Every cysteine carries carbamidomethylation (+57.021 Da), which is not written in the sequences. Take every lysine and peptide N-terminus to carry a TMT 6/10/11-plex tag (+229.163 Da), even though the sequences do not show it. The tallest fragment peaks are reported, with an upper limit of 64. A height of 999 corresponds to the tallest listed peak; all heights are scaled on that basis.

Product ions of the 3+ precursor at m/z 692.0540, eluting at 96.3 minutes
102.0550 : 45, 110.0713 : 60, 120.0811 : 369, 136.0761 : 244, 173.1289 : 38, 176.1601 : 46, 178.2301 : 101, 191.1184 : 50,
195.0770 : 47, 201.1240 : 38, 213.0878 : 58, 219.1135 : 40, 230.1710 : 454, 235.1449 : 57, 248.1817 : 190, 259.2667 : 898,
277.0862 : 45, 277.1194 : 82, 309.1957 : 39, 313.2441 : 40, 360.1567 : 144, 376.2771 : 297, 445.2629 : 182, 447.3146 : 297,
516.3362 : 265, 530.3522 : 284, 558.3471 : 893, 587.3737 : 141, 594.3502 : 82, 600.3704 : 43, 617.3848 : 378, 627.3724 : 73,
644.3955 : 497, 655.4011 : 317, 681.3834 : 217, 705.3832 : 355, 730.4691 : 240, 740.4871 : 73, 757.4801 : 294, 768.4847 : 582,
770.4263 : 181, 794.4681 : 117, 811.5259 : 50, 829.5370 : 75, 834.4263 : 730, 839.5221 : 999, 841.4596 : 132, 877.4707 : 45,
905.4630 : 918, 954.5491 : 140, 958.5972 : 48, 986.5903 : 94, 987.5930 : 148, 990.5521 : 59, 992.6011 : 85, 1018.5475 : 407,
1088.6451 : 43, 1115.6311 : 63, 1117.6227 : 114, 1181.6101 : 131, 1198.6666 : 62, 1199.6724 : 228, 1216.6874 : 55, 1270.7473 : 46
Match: TNLM(+15.99)EAIYVLSM(+15.99)AK
Reliability: 0.90
PTMs: oxidation on M4 and oxidation on M12; Chemical formula: C86[13C]8H158N18[15N]2O27S2; Monoisotopic mass: 2073.1256 Da; Error: +7.0 ppm; Explained intensity: 52%; Bonds covered: 12 of 13; Source protein: DNA replication and repair protein RecF (recF, P05651); Position in protein: 37-50; Neutral mass: 2073.140 Da; Order taken from the database: T1-N2
Ions assigned: 102.0550 is imm E, 136.0761 is imm Y, 230.1710 is intact tag, 376.2771 is y1, 445.2629 is b2, 447.3146 is y2, 530.3522 is a3, 558.3471 is b3, 594.3502 is y3, 617.3848 is y4-CH4SO, 681.3834 is y4, 705.3832 is b4, 730.4691 is y5-CH4SO, 770.4263 is b5-CH4SO, 794.4681 is y5, 829.5370 is y6-CH4SO, 834.4263 is b5, 841.4596 is b6-CH4SO, 877.4707 is a6, 905.4630 is b6, 954.5491 is b7-CH4SO, 990.5521 is a7, 992.6011 is y7-CH4SO, 1018.5475 is b7, 1181.6101 is b8, 1216.6874 is b9-CH4SO

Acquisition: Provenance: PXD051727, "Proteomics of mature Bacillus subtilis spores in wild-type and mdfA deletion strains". The sample was prepared from Bacillus subtilis PY79. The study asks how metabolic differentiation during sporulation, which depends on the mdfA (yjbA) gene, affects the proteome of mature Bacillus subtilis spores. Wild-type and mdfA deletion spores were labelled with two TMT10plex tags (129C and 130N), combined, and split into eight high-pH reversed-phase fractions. Sample conditions: strain: PY79; material: mature spores; extract: high pH reversed-phase peptide fraction; fraction: 7. Protein cleavage by trypsin. Recorded on Orbitrap Fusion.